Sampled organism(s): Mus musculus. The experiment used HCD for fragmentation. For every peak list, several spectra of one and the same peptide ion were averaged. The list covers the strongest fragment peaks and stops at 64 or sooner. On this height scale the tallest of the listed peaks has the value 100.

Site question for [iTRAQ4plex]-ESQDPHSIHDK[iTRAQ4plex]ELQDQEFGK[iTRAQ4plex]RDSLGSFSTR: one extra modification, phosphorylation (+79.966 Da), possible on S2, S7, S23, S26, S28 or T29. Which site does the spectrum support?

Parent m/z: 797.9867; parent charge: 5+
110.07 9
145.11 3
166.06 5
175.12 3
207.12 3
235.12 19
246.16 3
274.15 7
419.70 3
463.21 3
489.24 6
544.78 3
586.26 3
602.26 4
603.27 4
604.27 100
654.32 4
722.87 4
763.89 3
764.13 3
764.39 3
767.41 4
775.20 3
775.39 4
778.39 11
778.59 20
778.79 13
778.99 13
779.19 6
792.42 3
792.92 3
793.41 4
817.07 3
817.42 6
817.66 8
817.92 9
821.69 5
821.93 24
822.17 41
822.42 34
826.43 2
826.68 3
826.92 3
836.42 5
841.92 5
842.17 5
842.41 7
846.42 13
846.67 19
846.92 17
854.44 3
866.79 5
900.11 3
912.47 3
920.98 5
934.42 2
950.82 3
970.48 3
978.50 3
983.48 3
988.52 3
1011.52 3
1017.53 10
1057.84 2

It is S23, and not S26, that fits y(6) at 654.32 and y(7) at 767.41. Ion evidence (y(6) at 654.32 and y(7) at 767.41) fits S23, not S28. Checked against y(6) at 654.32 and y(7) at 767.41: S23 fits, no fit for T29. The modification resides on S23; written in full, [iTRAQ4plex]-ESQDPHSIHDK[iTRAQ4plex]ELQDQEFGK[iTRAQ4plex]RDS[Phospho]LGSFSTR.

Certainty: 0.95
Identified fragments:
immonium H: 110.07
cleaved tag: 145.11
y(1): 175.12
a(1): 246.16
b(1): 274.15
b(6)++: 419.70
b(7)++: 463.21
b(3): 489.24
b(4)-H2O: 586.26
y(10)++: 603.27
b(4): 604.27
y(6): 654.32
y(7): 767.41
parent-H3PO4^5: 778.39
parent-H3PO4^5 13C: 778.59
parent-H3PO4^5 13C2: 778.79
parent-H3PO4^5 13C3: 778.99
y(13)-H3PO4++: 792.42
y(13)-H3PO4++ 13C: 792.92
y(13)-H3PO4++ 13C2: 793.41
y(8)-H3PO4: 836.42
b(12)++: 846.42
b(12)++ 13C: 846.92
y(15)-H3PO4++: 920.98
y(16)-H3PO4++: 978.50
y(22)+++: 983.48